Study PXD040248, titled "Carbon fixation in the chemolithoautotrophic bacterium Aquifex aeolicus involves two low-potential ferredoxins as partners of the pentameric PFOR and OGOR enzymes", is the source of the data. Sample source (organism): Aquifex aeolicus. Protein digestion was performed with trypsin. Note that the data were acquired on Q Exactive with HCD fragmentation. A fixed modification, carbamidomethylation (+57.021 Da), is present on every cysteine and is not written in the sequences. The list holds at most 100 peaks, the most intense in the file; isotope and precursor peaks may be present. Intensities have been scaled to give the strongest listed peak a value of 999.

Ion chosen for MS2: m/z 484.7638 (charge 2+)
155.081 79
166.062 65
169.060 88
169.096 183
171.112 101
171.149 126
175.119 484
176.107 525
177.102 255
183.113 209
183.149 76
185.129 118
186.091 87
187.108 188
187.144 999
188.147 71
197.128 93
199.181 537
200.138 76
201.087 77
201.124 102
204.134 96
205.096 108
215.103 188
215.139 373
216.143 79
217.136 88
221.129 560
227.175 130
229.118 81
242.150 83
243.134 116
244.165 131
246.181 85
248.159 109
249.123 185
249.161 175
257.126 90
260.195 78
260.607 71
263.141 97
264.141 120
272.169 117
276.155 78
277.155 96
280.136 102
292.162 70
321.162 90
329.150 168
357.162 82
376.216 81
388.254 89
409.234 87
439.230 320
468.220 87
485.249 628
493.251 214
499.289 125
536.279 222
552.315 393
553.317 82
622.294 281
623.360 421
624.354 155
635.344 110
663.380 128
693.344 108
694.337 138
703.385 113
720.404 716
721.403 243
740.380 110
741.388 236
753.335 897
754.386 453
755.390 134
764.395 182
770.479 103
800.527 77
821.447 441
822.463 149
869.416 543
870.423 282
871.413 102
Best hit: FTGFQQLK
ID confidence: confident, 99%
Modifications: none
Molecular formula: C46H69N11O12
Share of listed intensity explained: 16%
Backbone bonds with an ion: 5 of 7
From protein: Ribonucleoside-diphosphate reductase subunit beta (nrdB, O67475)
Location: 388-395
Stretches of unproven order: F4-Q5, L7-K8
Peak labels: 221.129 -> a2; 249.123 -> b2; 260.195 -> y2; 388.254 -> y3; 499.289 -> y4-NH3; 663.380 -> y5; 703.385 -> y6-NH3; 720.404 -> y6; 721.403 -> y6 isotope; 821.447 -> y7
Probable second peptide in the scan: VDMALTYR/2 at m/z 484.75, with 175.119 -> y1; 215.103 -> b2; 439.230 -> y3; 552.315 -> y4; 754.386 -> y6; 869.416 -> y7